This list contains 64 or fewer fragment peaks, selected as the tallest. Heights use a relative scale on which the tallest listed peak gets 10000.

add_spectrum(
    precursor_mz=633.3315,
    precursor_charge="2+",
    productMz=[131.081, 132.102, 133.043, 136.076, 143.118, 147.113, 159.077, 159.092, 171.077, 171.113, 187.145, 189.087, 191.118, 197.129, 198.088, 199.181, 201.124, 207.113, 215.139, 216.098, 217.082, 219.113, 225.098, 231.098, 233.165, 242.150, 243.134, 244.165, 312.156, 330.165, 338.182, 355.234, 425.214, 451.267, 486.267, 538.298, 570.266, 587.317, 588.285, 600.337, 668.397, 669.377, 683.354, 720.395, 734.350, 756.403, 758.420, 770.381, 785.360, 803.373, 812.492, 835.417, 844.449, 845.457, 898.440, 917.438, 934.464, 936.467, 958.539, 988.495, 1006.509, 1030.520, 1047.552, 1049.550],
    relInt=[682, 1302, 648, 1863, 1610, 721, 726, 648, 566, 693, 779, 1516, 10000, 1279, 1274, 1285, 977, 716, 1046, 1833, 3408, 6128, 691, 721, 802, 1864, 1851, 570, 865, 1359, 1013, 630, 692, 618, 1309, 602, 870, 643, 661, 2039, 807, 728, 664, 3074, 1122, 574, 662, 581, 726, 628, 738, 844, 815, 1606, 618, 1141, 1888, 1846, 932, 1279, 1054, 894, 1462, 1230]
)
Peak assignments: a2+ at 191.118, b2+ at 219.113, y8+ at 934.464, y2-H2O+ at 242.150, imm Y at 136.076, y2-NH3+ at 243.134, y9+ at 1047.552, y3-NH3+ at 330.165, y1+ at 132.102, b9-H2O+ at 988.495, y8-NH3+ at 917.438, y6+ at 734.350, b9+ at 1006.509, internal-SIH at 338.182, y9-NH3+ at 1030.520, b6+ at 669.377, internal-SIHS at 425.214, internal-ISIH at 451.267, b7+ at 756.403
Rank 1: AFISIHSYSQL [firm, 99%]
Error: +2.6 ppm; Intensity explained: 44%; Cleavages seen: 7 of 10; Source protein: Carboxypeptidase A1 (Cpa1, Q7TPZ8); Protein positions: 301-311; Observed mass: 1264.648 Da; Cleavage: one end was not made by the enzyme

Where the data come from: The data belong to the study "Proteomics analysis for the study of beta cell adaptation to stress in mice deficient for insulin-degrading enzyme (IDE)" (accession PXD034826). Material from Mus musculus was analysed. Experimental condition: strain: NOD; material: pancreatic islets. Digest: trypsin. Acquisition was done on timsTOF. Multiply charged fragments may be listed at their singly charged m/z, since the data were charge-deconvoluted.